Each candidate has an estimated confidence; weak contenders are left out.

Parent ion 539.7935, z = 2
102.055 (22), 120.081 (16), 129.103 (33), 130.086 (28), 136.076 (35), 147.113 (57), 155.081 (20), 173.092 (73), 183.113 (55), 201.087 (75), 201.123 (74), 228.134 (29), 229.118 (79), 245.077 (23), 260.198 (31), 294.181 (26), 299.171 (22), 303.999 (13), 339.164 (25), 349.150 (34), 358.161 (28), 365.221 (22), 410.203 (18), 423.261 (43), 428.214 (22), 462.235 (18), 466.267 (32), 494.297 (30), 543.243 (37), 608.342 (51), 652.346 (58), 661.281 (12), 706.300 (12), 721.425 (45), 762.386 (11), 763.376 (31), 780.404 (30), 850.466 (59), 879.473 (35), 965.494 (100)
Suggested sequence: LDELNAYIK - 99%
Mods: none; Calculated mass: 1077.5706 Da; Matched intensity: 57%; Bonds covered: 8 of 8; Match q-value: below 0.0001; Residues the ladder does not order: none
Ion assignments:
- y1, 147.113
- y2, 260.198
- y3, 423.261
- y4, 494.297
- y5, 608.342
- y6, 721.425
- y7, 850.466
- y8, 965.494
- b2, 229.118
- b3, 358.161
- y1-H2O, 129.103
- y1-NH3, 130.086
- a2, 201.123
- int(LN), 228.134
- int(DE), 245.077
- int(LNA), 299.171
- int(NAY), 349.150
- int(LNAY), 462.235
- imm. E, 102.055
- imm. Y, 136.076
Likely interfering peptide: AEVQWTAFK, 2+, precursor 540.28. Ions: b2 201.087, y2 294.181, y3 365.221, b4 428.214, y4 466.267, y5 652.346, y6 780.404, y7 879.473

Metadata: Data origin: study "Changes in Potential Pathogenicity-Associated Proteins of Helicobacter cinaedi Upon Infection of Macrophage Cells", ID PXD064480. In terms of species, the sample is from Helicobacter cinaedi CCUG 18818 = ATCC BAA-847. Recorded for this sample: strain: ATCC BAA-847. The digest was prepared with trypsin. Spectrometer: Q Exactive HF.